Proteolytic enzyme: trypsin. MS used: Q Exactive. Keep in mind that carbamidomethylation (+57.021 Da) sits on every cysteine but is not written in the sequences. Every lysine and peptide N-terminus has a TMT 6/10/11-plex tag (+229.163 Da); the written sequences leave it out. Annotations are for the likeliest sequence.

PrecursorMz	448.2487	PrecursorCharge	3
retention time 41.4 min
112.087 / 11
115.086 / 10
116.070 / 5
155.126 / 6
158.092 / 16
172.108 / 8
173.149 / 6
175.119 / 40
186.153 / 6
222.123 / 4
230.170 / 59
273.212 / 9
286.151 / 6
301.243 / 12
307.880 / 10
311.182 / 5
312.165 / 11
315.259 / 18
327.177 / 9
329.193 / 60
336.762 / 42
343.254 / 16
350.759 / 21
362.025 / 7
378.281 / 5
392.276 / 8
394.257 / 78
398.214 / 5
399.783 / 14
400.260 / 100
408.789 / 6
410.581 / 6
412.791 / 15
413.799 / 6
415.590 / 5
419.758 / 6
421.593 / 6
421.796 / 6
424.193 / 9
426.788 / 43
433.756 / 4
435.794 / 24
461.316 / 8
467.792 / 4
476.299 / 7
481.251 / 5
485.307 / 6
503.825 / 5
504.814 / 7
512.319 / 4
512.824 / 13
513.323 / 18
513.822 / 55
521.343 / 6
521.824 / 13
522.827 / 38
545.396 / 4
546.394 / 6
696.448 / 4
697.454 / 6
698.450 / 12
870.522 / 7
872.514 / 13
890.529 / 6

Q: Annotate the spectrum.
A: 329.193 y3; 230.170 tag ion; 175.119 y1; 350.759 b2 2+; 315.259 a1; 158.092 y1-NH3; 343.254 b1; 312.165 y3-NH3; 112.087 imm(R-NH3); 311.182 y3-H2O; 398.214 y4-H3PO4; 415.590 prec-H3PO4 3+

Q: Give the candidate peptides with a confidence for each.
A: LKM(ox)S(ph)PGR (confidence 99%)